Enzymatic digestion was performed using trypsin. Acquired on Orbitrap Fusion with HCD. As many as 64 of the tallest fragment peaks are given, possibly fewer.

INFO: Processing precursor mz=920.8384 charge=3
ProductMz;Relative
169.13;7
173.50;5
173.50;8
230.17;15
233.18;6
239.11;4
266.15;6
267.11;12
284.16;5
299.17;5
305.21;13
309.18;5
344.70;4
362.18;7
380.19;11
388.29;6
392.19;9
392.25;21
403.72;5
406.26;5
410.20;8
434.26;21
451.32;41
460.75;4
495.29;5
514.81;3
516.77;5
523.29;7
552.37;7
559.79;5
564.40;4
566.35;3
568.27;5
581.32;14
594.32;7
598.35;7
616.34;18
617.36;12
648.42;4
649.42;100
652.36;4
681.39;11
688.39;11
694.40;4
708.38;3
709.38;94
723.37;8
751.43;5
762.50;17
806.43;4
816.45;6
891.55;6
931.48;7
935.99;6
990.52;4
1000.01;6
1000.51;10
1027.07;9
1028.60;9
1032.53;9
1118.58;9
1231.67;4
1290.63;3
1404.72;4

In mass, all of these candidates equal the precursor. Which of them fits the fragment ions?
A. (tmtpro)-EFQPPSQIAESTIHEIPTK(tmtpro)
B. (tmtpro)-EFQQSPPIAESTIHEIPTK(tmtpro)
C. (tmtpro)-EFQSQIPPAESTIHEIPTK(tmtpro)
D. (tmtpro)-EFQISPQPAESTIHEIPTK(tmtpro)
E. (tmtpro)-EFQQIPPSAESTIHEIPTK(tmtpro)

The answer is A, (tmtpro)-EFQPPSQIAESTIHEIPTK(tmtpro). Ion types: b and y; matched: 15 for A, 13 for B, 12 for C, 12 for D and 12 for E.

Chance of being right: 99%
Peak identities: 649.42 (y3); 709.38 (b3); 451.32 (y1); 434.26 (b1); 762.50 (y4); 581.32 (b2); 305.21 (tag ion); 267.11 (HE internal); 380.19 (IHE internal); 681.39 (a3); 1000.51 (b15^2+ isotope); 1118.58 (b7); 1028.60 (y6); 410.20 (QPPS internal); 594.32 (PPSQIA internal); 552.37 (y2); 362.18 (IHE-H2O internal); 523.29 (PPSQI internal); 1000.01 (b15^2+); 891.55 (y5); 406.26 (a1); 990.52 (b6); 1231.67 (b8); 806.43 (b4); 239.11 (HE-CO internal); 514.81 (y6^2+)